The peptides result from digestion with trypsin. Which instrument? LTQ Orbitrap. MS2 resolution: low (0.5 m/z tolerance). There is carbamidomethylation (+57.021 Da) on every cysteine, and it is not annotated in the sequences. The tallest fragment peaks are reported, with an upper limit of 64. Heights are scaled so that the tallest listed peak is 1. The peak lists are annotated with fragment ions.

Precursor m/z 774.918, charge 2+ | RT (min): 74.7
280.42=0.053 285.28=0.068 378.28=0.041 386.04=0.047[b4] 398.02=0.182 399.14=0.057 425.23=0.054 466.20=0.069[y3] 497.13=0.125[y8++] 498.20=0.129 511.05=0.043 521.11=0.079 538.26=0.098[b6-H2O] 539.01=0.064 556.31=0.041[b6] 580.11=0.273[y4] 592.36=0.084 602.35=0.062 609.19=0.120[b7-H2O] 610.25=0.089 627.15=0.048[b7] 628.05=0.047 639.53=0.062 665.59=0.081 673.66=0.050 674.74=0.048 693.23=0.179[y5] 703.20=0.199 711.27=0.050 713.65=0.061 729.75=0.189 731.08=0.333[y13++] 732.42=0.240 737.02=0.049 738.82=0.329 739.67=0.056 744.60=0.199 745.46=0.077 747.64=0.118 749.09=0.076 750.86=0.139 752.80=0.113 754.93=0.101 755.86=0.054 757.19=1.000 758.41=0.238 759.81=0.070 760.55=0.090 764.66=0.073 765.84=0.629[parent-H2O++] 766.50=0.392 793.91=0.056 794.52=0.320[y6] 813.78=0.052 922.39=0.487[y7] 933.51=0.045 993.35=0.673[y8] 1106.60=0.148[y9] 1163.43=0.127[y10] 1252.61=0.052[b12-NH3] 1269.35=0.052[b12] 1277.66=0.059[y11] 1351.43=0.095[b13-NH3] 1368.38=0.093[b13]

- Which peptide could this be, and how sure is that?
  SPSNGLAQTLNWVR(+6.02), very strong, 99%